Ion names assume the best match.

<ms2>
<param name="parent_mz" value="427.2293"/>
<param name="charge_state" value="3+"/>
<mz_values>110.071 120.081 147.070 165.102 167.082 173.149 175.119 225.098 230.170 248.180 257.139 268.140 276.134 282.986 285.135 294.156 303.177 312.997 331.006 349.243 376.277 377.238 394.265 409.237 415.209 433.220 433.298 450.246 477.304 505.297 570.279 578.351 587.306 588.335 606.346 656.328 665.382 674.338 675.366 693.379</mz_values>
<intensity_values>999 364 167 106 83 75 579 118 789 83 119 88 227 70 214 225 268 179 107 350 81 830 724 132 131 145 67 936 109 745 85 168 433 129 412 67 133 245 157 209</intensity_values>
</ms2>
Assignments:
y1 175.119
y2 303.177
y3 450.246
y4 587.306
y4(2+) 294.156
y5 674.338
b1 377.238
b2 505.297
b3 606.346
b4 693.379
y3-NH3 433.220
y4-NH3 570.279
y5-H2O 656.328
b3-H2O 588.335
b4-H2O 675.366
a1 349.243
a2 477.304
a3 578.351
a4 665.382
internal SH 225.098
internal HF-CO 257.139
internal FQ 276.134
internal HF 285.135
immonium H 110.071
immonium F 120.081
tag ion 230.170
Proposed sequence: (tmt)-FQTSHFQR (high, 99%)
Chemical formula: C55[13C]4H87N16[15N]O15 | Calculated mass: 1278.6672 Da | Mass error: -0.9 ppm | Order taken from the database: none

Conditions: Sample origin: Canis lupus familiaris. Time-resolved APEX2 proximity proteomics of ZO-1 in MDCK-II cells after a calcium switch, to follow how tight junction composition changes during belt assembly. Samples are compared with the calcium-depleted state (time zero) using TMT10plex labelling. Recorded for this sample: strain: MDCK-II. Digestion protease: trypsin. The data come from Orbitrap Fusion Lumos.